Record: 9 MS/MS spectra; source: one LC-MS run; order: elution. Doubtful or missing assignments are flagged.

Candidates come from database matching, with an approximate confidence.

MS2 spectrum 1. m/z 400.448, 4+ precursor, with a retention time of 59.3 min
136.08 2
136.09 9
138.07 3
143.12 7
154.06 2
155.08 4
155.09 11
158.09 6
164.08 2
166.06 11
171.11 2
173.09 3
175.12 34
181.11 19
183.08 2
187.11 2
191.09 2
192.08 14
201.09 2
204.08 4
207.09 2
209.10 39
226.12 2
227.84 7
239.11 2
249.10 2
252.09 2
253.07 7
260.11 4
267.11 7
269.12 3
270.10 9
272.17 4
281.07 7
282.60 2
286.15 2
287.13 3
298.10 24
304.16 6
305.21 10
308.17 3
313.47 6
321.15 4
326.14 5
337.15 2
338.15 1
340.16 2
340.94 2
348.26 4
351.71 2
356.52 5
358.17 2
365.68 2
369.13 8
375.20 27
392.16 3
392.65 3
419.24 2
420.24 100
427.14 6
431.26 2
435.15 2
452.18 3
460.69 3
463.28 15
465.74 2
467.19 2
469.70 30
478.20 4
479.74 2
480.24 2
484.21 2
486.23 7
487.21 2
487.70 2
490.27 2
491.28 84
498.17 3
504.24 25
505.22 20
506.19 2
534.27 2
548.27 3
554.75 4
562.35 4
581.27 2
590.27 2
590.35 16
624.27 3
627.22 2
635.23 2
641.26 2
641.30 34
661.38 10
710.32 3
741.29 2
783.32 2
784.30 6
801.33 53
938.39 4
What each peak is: int AV-CO = 143.12, y1-NH3 = 158.09, int AV = 171.11, int EA-CO = 173.09, y1 = 175.12, int AH-CO = 181.11, int EA-H2O = 183.08, int EA = 201.09, int AH = 209.10, int HE-CO = 239.11, int HE-H2O = 249.10, int HE = 267.11, int HC[+57.0215]-CO = 270.10, y2-H2O = 286.15, y2-NH3 = 287.13, int HC[+57.0215] = 298.10, y2 = 304.16, tag ion = 305.21, int VAH = 308.17, y7(3+) = 313.47, y5(2+) = 321.15, y8(3+) = 337.15, int HEA = 338.15, y3-NH3 = 358.17, int AHC[+57.0215] = 369.13, y3 = 375.20, y6-H2O(2+) = 392.16, y6-NH3(2+) = 392.65, b1 = 420.24, int C[+57.0215]HE = 427.14, int HC[+57.0215]H = 435.15, y7-H2O(2+) = 460.69, a2 = 463.28, int HEAE = 467.19, y7(2+) = 469.70, b6(2+) = 479.74, b6(2+) iso1 = 480.24, y4-H2O = 486.23, y4-NH3 = 487.21, b2 = 491.28, int C[+57.0215]HEA = 498.17, y4 = 504.24, y8(2+) = 505.22, int AHC[+57.0215]H = 506.19, b7(2+) = 548.27, y9(2+) = 554.75, a3 = 562.35, y10-H2O(2+) = 581.27, y10(2+) = 590.27, b3 = 590.35, y5-NH3 = 624.27, y5 = 641.30, b4 = 661.38, y6-H2O = 783.32, y6-NH3 = 784.30, y6 = 801.33, y7 = 938.39
Putative peptide: [+304.2071]-DAVAHC[+57.0215]HEAER
Confidence: confident, 99%
Not ruled out: none in contention
Theoretical neutral mass: 1597.7592 Da
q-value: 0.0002

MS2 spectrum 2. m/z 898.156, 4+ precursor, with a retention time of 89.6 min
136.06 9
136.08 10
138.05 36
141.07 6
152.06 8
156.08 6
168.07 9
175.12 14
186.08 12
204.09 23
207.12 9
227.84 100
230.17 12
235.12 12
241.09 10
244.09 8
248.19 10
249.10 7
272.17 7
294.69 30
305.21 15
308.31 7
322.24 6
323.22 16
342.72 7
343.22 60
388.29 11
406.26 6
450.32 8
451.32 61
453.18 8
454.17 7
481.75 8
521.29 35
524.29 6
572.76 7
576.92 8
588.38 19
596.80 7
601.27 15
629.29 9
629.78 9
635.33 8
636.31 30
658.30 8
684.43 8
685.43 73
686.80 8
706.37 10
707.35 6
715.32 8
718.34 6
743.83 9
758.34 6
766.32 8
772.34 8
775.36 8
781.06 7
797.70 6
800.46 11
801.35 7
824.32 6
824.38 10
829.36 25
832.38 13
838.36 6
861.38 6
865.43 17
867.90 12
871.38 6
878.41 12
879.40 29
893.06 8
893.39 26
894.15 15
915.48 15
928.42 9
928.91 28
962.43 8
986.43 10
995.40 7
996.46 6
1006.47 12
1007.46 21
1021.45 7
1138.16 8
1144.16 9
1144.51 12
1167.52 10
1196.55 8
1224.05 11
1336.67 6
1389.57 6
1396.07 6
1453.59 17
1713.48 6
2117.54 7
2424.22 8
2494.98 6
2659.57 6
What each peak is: Imm-Y = 136.08, int AGD = 244.09, y2(2+) = 294.69, tag ion = 305.21, y3(2+) = 343.22, b1 = 406.26, y1 = 451.32, b2 = 521.29, y2 = 588.38, y7(2+) = 596.80, b10(2+) = 629.29, b3 = 635.33, y3 = 685.43, b4 = 706.37, y10(2+) = 718.34, y12(2+) = 775.36, y4 = 800.46, y14(2+) = 832.38, b6-NH3 = 861.38, y15(2+) = 867.90, b6 = 878.41, y5 = 915.48, b20(2+) = 928.42, b7 = 1006.47, y27(2+) = 1224.05
Putative peptide: [+304.2071]-TDNAGDQHGGGGGGGGGAGAAGGGGGGENYDDPHK[+304.2071]
Confidence: confident, 99%
Not ruled out: none in contention
Theoretical neutral mass: 3588.6096 Da
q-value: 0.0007

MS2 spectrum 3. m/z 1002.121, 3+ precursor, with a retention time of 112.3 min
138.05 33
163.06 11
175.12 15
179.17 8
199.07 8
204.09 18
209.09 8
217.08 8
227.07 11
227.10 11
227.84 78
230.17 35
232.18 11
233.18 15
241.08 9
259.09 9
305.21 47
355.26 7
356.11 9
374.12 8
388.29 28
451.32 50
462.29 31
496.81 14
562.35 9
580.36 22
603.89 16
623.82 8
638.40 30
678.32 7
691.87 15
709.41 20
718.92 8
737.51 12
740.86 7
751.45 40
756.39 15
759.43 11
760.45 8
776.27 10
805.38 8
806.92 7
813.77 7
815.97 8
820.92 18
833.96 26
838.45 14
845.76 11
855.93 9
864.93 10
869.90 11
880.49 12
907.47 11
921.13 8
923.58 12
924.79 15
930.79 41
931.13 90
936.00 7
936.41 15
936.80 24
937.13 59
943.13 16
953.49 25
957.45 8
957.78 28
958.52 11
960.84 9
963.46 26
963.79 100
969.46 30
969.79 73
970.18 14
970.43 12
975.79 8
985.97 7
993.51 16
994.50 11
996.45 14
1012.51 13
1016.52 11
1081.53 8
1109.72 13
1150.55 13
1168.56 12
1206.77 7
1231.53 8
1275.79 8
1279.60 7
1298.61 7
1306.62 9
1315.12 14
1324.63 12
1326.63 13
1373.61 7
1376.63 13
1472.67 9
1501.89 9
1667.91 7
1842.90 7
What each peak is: tag ion = 305.21, y1 = 451.32, b3(2+) = 462.29, b4-H3PO4(2+) = 496.81, y2-H2O = 562.35, y2 = 580.36, b6-H2O(2+) = 623.82, b8-H3PO4(2+) = 691.87, y3 = 709.41, b1 = 737.51, b8(2+) = 740.86, b9-H3PO4(2+) = 756.39, b9(2+) = 805.38, b10-H3PO4(2+) = 820.92, y4 = 838.45, b10(2+) = 869.90, y5-H2O = 907.47, b3 = 923.58, precursor-H3PO4(3+) = 969.46, precursor-H3PO4(3+) iso1 = 969.79, y6-H2O = 994.50, precursor-NH3(3+) = 996.45, y6 = 1012.51, y7-H3PO4 = 1081.53, y8-H3PO4 = 1168.56
Putative peptide: [+304.2071]-K[+304.2071]ADS[+79.9663]SSSEEESS[+79.9663]SSEEEK[+304.2071]
Confidence: tentative, 40%
Not ruled out: [+304.2071]-K[+304.2071]ADS[+79.9663]SSSEEESSSS[+79.9663]EEEK[+304.2071], doubtful, 30%; [+304.2071]-K[+304.2071]ADS[+79.9663]SSSEEES[+79.9663]SSSEEEK[+304.2071], doubtful, 5%; [+304.2071]-K[+304.2071]ADS[+79.9663]SSSEEESSS[+79.9663]SEEEK[+304.2071], doubtful, 5%; something else, doubtful, 20%
The doubt is over which residue is modified.

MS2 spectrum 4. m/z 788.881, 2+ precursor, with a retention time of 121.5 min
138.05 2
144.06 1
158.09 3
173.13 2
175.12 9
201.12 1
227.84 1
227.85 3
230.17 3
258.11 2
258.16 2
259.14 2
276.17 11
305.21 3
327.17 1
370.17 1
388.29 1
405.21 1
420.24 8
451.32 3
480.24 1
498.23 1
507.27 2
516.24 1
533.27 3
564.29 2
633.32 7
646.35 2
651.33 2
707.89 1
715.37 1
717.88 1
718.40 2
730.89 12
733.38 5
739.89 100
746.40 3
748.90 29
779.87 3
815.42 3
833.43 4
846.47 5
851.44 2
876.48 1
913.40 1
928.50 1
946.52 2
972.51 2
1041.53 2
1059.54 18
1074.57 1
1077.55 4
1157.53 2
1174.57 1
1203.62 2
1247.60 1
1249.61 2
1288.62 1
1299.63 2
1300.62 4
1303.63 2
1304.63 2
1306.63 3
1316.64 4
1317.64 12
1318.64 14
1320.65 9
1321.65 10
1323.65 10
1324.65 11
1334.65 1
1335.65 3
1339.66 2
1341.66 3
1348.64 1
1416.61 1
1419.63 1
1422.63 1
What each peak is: y1-NH3 = 158.09, int IS-CO = 173.13, y1 = 175.12, int IS = 201.12, int QE = 258.11, y2-H2O = 258.16, y2-NH3 = 259.14, y2 = 276.17, tag ion = 305.21, y3 = 405.21, b1 = 420.24, y8-H2O(2+) = 498.23, b2 = 507.27, y4-NH3 = 516.24, y4 = 533.27, b3 = 564.29, b4-H3PO4 = 633.32, y5 = 646.35, y6-H2O = 715.37, y6 = 733.38, precursor-H3PO4(2+) = 739.89, b5-H3PO4 = 746.40, precursor-H2O(2+) = 779.87, b6-H3PO4 = 833.43, y7 = 846.47, b6-H2O = 913.40, b7-H3PO4 = 946.52, y9-H3PO4 = 972.51, y10-H3PO4 = 1059.54, b8-H3PO4 = 1074.57, b9-H3PO4 = 1203.62
Putative peptide: [+304.2071]-DSGS[+79.9663]ISLQETR
Confidence: confident, 99%
Not ruled out: none in contention
Theoretical neutral mass: 1575.7466 Da
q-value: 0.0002

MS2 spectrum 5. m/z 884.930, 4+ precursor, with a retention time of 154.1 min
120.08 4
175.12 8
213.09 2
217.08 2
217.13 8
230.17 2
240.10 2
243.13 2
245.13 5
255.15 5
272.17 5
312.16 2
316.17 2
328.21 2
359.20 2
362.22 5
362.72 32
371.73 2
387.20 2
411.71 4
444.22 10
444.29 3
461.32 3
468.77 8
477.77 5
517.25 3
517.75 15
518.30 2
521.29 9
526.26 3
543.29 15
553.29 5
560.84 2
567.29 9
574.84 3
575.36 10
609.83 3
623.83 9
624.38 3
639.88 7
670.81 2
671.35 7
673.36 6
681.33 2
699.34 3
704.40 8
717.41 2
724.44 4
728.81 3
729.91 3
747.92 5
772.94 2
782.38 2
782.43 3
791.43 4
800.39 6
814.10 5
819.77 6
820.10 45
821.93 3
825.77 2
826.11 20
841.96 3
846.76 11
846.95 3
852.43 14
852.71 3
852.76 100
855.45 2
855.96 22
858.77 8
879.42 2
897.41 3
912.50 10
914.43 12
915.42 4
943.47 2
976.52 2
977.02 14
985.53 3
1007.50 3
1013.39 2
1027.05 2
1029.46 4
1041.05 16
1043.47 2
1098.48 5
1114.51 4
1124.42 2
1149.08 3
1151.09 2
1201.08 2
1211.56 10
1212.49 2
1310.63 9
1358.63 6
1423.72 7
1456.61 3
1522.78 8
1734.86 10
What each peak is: Imm-F = 120.08, y1 = 175.12, int PFA = 316.17, y3 = 387.20, y4 = 444.22, b2 = 521.29, y5-NH3 = 526.26, y5 = 543.29, b5(2+) = 575.36, b6(2+) = 639.88, y7-H3PO4 = 699.34, b7(2+) = 704.40, b4 = 717.41, y13(2+) = 728.81, b8(2+) = 747.92, b9-H2O(2+) = 782.43, b9(2+) = 791.43, y8-H3PO4 = 800.39, b10-H2O(2+) = 846.95, b10(2+) = 855.96, b11(2+) = 912.50, y9-H3PO4 = 915.42, b12(2+) = 977.02, y9 = 1013.39, b13(2+) = 1041.05, y10-H3PO4 = 1043.47, y11-H3PO4 = 1114.51, y10-NH3 = 1124.42, y11 = 1212.49, y13-H3PO4 = 1358.63, y13 = 1456.61
Putative peptide: [+304.2071]-SEPVK[+304.2071]EESSELEQPFAQDTS[+79.9663]SVGPDR
Confidence: tentative, 50%
Not ruled out: [+304.2071]-SEPVK[+304.2071]EESSELEQPFAQDTSS[+79.9663]VGPDR, tentative, 40%; [+304.2071]-SEPVK[+304.2071]EESSELEQPFAQDT[+79.9663]SSVGPDR, doubtful, 10%
The doubt is over which residue is modified.

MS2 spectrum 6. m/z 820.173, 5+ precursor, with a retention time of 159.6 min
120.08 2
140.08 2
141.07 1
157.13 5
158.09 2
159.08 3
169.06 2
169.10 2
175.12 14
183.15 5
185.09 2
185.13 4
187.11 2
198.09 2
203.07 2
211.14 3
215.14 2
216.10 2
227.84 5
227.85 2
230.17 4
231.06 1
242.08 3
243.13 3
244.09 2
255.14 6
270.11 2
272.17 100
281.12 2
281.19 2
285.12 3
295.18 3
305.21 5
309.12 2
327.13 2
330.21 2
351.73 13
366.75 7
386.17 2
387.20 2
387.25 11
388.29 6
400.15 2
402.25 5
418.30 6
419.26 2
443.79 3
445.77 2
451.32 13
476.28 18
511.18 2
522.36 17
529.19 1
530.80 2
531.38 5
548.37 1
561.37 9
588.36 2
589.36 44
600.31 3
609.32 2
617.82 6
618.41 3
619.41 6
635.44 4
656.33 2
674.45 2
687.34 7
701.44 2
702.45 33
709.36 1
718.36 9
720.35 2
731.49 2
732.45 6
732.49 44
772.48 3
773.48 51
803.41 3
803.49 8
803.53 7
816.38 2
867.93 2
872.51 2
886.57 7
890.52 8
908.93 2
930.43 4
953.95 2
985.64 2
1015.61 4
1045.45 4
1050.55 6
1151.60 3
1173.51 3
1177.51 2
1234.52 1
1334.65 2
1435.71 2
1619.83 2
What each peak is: int GT-H2O = 141.07, int LA-CO = 157.13, y1-NH3 = 158.09, int GT = 159.08, y1 = 175.12, int LA = 185.13, int GTG-H2O = 198.09, int SD = 203.07, int IE-CO = 215.14, int GTG = 216.10, int DD = 231.06, int IE = 243.13, int QD = 244.09, y2-NH3 = 255.14, y2 = 272.17, tag ion = 305.21, y3 = 387.20, b1 = 419.26, b2 = 476.28, a3 = 561.37, b3 = 589.36, y5 = 600.31, a4 = 674.45, y6 = 687.34, b4 = 702.45, b5 = 773.48, y11(2+) = 803.41, y7 = 816.38, y12(2+) = 867.93, b6 = 886.57, y8 = 930.43, y14(2+) = 953.95, b7 = 1015.61, y9 = 1045.45, y10 = 1173.51, y19-H3PO4(2+) = 1234.52
Putative peptide: [+304.2071]-NGILAIEGTGSDVDDDM[+15.9949]S[+79.9663]GDEK[+304.2071]QDNESNVDPR
Confidence: leaning, 65%
Not ruled out: [+304.2071]-NGILAIEGTGS[+79.9663]DVDDDM[+15.9949]SGDEK[+304.2071]QDNESNVDPR, doubtful, 20%; [+304.2071]-NGILAIEGT[+79.9663]GSDVDDDM[+15.9949]SGDEK[+304.2071]QDNESNVDPR, doubtful, 15%
The doubt is over which residue is modified.

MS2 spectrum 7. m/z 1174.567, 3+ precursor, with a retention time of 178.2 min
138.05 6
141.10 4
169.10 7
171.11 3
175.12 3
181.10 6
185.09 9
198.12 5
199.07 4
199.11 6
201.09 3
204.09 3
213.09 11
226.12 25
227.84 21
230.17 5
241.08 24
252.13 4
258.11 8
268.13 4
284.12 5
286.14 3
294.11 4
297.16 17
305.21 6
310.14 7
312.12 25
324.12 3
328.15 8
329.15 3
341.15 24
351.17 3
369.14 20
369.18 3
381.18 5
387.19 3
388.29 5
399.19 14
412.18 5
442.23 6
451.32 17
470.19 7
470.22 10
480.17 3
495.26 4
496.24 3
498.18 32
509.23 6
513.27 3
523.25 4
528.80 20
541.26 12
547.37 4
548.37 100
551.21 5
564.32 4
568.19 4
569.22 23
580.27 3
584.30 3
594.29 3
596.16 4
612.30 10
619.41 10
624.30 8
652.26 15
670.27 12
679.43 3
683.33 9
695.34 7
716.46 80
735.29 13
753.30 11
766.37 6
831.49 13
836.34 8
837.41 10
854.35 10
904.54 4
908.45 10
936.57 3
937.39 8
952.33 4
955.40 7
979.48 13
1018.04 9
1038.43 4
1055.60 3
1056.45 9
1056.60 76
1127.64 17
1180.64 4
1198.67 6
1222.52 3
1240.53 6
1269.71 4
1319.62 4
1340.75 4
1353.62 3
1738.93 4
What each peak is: int AP-CO = 141.10, int AP = 169.10, int PT-CO = 171.11, int PT-H2O = 181.10, int DP-CO = 185.09, int PQ-CO = 198.12, int PT = 199.11, int EA = 201.09, int DP = 213.09, int PQ = 226.12, b2-H3PO4 = 241.08, int EAG = 258.11, int DPA = 284.12, int PQA = 297.16, tag ion = 305.21, int PTE-H2O = 310.14, b3-H3PO4 = 312.12, int PTE = 328.15, int AGEA = 329.15, int PQD = 341.15, b4-H3PO4 = 369.14, int DPAP = 381.18, int APTE = 399.19, int APQD = 412.18, y1 = 451.32, int PTEAA = 470.22, int PQAPT = 495.26, b5-H3PO4 = 498.18, int PQDPA = 509.23, y7(2+) = 528.80, int PTEAAA = 541.26, y2 = 548.37, y8(2+) = 564.32, b6-H3PO4 = 569.22, b5 = 596.16, y3 = 619.41, int PQAPTE = 624.30, b7-H3PO4 = 670.27, y4 = 716.46, y5 = 831.49, b9-H2O = 952.33, y18(2+) = 1018.04, y7 = 1056.60, y8 = 1127.64, y9 = 1198.67, y10 = 1269.71, y11 = 1340.75, y15 = 1738.93
Putative peptide: [+42.0106]-S[+79.9663]EAGEATTTTTTTLPQAPTEAAAAAPQDPAPK[+304.2071]
Confidence: confident, 99%
Not ruled out: none in contention
Theoretical neutral mass: 3520.6783 Da
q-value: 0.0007

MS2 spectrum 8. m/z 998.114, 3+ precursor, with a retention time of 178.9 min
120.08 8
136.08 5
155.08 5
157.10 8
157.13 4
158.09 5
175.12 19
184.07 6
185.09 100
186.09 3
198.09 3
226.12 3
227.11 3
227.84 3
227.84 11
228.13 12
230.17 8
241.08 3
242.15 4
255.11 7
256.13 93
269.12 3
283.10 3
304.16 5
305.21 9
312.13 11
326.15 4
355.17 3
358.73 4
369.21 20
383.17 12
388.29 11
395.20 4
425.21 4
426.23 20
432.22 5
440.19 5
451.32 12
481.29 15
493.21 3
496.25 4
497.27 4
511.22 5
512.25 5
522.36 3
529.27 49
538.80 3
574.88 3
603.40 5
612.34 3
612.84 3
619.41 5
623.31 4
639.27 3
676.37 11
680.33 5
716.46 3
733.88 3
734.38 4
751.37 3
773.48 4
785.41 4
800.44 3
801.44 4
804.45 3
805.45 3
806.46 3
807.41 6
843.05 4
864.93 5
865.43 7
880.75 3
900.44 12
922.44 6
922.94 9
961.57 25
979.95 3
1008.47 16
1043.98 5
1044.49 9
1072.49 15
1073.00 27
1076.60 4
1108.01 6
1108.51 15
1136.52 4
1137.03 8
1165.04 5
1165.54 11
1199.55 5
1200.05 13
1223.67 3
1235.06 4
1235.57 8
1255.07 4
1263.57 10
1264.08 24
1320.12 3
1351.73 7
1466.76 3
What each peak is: Imm-F = 120.08, int PG = 155.08, a2 = 157.10, y1-NH3 = 158.09, y1 = 175.12, b2 = 185.09, int GGA = 186.09, int PGA = 226.12, a3 = 228.13, int ALG = 242.15, b3 = 256.13, y2 = 304.16, tag ion = 305.21, b4 = 369.21, b5 = 426.23, y4 = 432.22, y6(2+) = 481.29, b6 = 497.27, y5-NH3 = 512.25, y5 = 529.27, y7(2+) = 538.80, y8(2+) = 612.34, y8(2+) iso1 = 612.84, b8-H3PO4 = 623.31, y9(2+) = 676.37, b9-H3PO4 = 680.33, y10(2+) = 733.88, y10(2+) iso1 = 734.38, b10-H3PO4 = 751.37, y11(2+) = 807.41, y12(2+) = 864.93, y12(2+) iso1 = 865.43, y13(2+) = 922.44, y13(2+) iso1 = 922.94, y6 = 961.57, y14(2+) = 979.95, y15(2+) = 1008.47, y16(2+) = 1043.98, y16(2+) iso1 = 1044.49, y17(2+) = 1072.49, y17(2+) iso1 = 1073.00, y7 = 1076.60, y18(2+) = 1108.01, y18(2+) iso1 = 1108.51, y19(2+) = 1136.52, y19(2+) iso1 = 1137.03, y20(2+) = 1165.04, y20(2+) iso1 = 1165.54, y21-H3PO4(2+) = 1199.55, y21-H3PO4(2+) iso1 = 1200.05, y8 = 1223.67, y22-H3PO4(2+) = 1235.06, y22-H3PO4(2+) iso1 = 1235.57, y23-H3PO4(2+) = 1263.57, y23-H3PO4(2+) iso1 = 1264.08, y24-H3PO4(2+) = 1320.12, y9 = 1351.73, y10 = 1466.76
Putative peptide: [+42.0106]-AAALGAS[+79.9663]GGAGAGDDDFDQFDK[+304.2071]PGAER
Confidence: confident, 99%
Not ruled out: none in contention
Theoretical neutral mass: 2991.3208 Da
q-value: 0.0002

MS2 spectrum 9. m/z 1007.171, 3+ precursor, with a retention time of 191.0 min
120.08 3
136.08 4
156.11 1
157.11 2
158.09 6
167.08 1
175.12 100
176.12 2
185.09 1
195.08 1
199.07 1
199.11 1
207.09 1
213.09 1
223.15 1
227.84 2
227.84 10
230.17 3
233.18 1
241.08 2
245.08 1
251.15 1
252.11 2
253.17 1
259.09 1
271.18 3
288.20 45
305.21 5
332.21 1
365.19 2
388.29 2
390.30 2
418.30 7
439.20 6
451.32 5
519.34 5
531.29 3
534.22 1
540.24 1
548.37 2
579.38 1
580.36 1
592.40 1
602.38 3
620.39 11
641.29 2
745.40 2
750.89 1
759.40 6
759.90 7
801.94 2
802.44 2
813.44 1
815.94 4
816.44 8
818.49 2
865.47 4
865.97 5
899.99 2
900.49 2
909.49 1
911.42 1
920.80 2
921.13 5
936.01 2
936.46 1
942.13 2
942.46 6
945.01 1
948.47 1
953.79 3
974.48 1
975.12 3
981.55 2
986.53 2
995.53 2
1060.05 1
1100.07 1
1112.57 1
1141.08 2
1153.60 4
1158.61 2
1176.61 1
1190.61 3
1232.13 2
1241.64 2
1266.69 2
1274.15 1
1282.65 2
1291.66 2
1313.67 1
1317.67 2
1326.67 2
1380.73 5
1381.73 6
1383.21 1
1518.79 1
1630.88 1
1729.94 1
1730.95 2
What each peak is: Imm-Y = 136.08, y1-H2O = 157.11, y1-NH3 = 158.09, y1 = 175.12, int TP = 199.11, int HL-CO = 223.15, int HL = 251.15, int NH = 252.11, y2-NH3 = 271.18, y2 = 288.20, tag ion = 305.21, int LNH = 365.19, a1 = 390.30, b1 = 418.30, b2 = 519.34, int PTYGD = 534.22, a3 = 592.40, b3-H2O = 602.38, b3 = 620.39, b11-NH3(2+) = 750.89, b11(2+) = 759.40, b11(2+) iso1 = 759.90, y8-H2O = 802.44, b12(2+) = 815.94, b5 = 818.49, b13(2+) = 865.47, b13(2+) iso1 = 865.97, b14-H3PO4(2+) = 899.99, b14-H3PO4(2+) iso1 = 900.49, b6 = 981.55, b8 = 1153.60, b9 = 1266.69, b22-H3PO4(2+) = 1274.15, y13-H3PO4 = 1291.66, b23-H3PO4(2+) = 1317.67, b10 = 1380.73, b10 iso1 = 1381.73, b12 = 1630.88, b13 = 1729.94, b13 iso1 = 1730.95
Putative peptide: [+304.2071]-LTTPTYGDLNHLVS[+79.9663]ATMSGVTTSLR
Confidence: tentative, 45%
Not ruled out: [+304.2071]-LTTPTYGDLNHLVSATMS[+79.9663]GVTTSLR, doubtful, 25%; [+304.2071]-LTTPTYGDLNHLVSATMSGVT[+79.9663]TSLR, doubtful, 5%; something else, doubtful, 25%
The doubt is over which residue is modified.

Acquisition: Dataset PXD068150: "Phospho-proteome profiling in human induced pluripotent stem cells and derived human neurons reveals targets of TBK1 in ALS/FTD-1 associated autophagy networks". The sample derives from Homo sapiens. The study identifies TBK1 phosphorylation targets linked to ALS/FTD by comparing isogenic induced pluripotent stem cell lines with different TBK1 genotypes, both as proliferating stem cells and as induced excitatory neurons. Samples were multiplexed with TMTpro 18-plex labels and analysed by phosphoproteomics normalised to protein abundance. Conditions of this sample: method: TMTpro 18-plex, Orbitrap HCD MS2. The sample was digested using trypsin. Fragmentation was carried out by HCD.